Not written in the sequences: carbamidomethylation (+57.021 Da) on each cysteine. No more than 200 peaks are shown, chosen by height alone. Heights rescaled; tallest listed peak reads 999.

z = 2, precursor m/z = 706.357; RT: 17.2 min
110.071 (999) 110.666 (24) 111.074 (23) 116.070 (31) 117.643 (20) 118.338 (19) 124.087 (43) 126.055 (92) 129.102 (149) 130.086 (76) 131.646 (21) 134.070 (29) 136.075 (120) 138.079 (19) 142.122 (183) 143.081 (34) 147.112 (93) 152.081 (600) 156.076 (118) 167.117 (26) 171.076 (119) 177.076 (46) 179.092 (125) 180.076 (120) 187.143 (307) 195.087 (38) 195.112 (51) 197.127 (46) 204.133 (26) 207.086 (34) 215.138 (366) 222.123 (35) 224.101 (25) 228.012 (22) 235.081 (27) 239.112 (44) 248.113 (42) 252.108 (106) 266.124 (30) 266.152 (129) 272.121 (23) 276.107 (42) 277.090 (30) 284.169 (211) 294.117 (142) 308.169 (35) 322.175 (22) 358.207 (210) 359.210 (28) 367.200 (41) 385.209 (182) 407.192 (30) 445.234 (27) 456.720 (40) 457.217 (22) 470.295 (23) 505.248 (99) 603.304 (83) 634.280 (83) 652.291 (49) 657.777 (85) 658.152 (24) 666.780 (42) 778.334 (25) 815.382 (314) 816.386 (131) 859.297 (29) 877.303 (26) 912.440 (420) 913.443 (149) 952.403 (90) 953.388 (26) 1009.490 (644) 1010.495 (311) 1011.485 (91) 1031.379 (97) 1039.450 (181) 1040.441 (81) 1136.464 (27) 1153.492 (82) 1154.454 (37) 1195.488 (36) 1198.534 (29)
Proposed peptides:
* ITSTPPPDASSPGGK | 99%
PTMs: none; Intensity explained: 43%; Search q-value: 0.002; Protein: Basic helix-loop-helix ARNT-like protein 1 (BMAL1, O00327); Protein positions: 524-538; Organism: Homo sapiens; Measured neutral mass: 1410.699 Da
Ions assigned:
- y1-H2O, 129.102
- y1-NH3, 130.086
- y1, 147.112
- a2, 187.143
- b2-H2O, 197.127
- y2, 204.133
- b2, 215.138
- int SSP, 272.121
- y4, 358.207
- y4 13C, 359.210
- b4-H2O, 385.209
- int PPPD, 407.192
- y5, 445.234
- y10++, 456.720
- y10++ 13C, 457.217
- y11++, 505.248
- y7, 603.304
- y9, 815.382
- y9 13C, 816.386
- y10, 912.440
- y10 13C, 913.443
- y11, 1009.490
- y11 13C, 1010.495

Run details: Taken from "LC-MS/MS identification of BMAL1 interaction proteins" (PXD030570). Derived from Homo sapiens. The study examines how the circadian clock protein BMAL1 protects primate mesenchymal progenitor cells from aging by stabilizing heterochromatin and silencing LINE1. This dataset identifies BMAL1-interacting proteins by pull-down with BMAL1 as bait compared with a luciferase (Luc) control, followed by LC-MS/MS. Digestion was done with trypsin. These are HCD spectra acquired on Q Exactive.